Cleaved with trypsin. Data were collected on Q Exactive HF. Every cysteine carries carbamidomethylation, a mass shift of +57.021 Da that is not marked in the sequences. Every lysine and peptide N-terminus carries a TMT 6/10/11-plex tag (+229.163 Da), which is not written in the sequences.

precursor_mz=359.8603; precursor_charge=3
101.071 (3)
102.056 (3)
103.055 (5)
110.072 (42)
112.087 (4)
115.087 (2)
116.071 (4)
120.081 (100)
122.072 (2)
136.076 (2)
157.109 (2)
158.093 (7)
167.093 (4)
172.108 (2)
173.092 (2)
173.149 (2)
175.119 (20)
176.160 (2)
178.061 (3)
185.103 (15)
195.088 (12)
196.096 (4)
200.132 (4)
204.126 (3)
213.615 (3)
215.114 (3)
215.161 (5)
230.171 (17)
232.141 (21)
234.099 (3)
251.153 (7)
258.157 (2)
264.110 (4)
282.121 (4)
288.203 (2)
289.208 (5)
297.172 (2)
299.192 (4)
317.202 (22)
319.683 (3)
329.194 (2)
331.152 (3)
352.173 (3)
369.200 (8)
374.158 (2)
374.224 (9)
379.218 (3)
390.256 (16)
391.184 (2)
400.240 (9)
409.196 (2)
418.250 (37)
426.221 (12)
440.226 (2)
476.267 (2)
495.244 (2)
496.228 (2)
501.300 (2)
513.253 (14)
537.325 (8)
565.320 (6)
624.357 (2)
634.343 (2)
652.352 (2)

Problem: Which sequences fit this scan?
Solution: {"STFSGHGR": "99%"}

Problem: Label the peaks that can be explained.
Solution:
| m/z | ion |
|---|---|
| 110.072 | imm(H) |
| 112.087 | imm(R-NH3) |
| 120.081 | imm(F) |
| 157.109 | y1-H2O |
| 158.093 | y1-NH3 |
| 167.093 | GH-CO internal |
| 175.119 | y1 |
| 185.103 | y3++ |
| 195.088 | GH internal |
| 213.615 | y4++ |
| 215.114 | y2-NH3 |
| 230.171 | tag ion |
| 232.141 | y2 |
| 264.110 | SGH-H2O internal |
| 282.121 | SGH internal |
| 289.208 | a1 |
| 317.202 | b1 |
| 352.173 | y3-NH3 |
| 369.200 | y3 |
| 390.256 | a2 |
| 400.240 | b2-H2O |
| 409.196 | y4-NH3 |
| 418.250 | b2 |
| 426.221 | y4 |
| 495.244 | y5-H2O |
| 496.228 | y5-NH3 |
| 513.253 | y5 |
| 537.325 | a3 |
| 565.320 | b3 |
| 624.357 | a4 |
| 634.343 | b4-H2O |
| 652.352 | b4 |

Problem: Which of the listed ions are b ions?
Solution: b1, b2, b3 and b4.

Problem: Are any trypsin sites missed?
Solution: No.